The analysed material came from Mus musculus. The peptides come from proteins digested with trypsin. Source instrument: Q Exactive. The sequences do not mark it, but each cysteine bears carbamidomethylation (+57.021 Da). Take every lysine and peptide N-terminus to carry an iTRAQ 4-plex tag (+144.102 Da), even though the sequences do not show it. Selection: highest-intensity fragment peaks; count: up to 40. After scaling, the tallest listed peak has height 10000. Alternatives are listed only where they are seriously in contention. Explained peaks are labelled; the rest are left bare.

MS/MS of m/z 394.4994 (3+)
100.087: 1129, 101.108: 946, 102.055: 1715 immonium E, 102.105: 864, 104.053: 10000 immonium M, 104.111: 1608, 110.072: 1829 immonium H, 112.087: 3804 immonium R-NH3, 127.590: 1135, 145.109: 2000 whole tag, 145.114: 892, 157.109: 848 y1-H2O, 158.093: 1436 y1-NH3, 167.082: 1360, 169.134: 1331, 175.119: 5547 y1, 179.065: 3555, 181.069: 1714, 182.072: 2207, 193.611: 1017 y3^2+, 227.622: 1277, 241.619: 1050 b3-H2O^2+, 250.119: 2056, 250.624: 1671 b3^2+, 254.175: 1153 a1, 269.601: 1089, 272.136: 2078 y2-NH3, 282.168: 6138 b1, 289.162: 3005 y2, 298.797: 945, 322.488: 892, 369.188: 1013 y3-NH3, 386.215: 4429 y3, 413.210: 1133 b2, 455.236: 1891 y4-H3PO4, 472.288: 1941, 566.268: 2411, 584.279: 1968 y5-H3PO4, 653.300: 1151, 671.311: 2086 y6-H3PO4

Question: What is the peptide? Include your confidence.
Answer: HMSES(+79.97)PNR, 95%